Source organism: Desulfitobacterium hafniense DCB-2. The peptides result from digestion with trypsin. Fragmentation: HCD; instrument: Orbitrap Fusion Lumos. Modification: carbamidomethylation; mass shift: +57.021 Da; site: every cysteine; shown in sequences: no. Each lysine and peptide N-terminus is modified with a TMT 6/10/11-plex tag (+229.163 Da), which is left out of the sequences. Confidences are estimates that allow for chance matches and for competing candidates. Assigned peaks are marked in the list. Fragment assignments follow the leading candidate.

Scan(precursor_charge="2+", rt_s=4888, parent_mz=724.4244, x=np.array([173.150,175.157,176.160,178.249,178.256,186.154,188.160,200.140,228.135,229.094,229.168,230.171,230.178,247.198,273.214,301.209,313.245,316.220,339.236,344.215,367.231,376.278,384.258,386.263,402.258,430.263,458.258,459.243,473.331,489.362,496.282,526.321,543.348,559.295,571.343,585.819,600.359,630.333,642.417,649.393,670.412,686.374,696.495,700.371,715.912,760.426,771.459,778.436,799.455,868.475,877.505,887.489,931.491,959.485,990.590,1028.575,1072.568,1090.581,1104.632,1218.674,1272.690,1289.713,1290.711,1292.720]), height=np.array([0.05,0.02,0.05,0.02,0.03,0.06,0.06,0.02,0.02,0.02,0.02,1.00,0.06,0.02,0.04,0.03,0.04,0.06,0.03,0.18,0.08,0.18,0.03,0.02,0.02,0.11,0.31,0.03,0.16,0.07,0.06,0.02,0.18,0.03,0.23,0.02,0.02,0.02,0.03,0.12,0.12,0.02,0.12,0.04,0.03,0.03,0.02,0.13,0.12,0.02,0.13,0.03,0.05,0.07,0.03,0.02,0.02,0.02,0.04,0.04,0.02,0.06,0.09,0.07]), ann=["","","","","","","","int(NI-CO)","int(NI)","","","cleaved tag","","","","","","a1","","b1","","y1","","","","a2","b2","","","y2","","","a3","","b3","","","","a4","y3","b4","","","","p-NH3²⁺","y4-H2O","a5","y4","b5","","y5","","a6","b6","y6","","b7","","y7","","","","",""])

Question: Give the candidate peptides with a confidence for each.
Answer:
- NNIVECLK | confident, 99%

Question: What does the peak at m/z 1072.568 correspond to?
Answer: The peak at m/z 1072.568 comes from b7, that is, the first 7 residues (NNIVECL), charge 1+.

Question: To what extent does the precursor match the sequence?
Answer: Against the calculated m/z of 724.4208, the error is +5.0 ppm.

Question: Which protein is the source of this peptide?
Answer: Glucose-6-phosphate isomerase (pgi, B8G1G1), residues 466 to 473.

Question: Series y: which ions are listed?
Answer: y1, y2, y3, y4, y5, y6 and y7.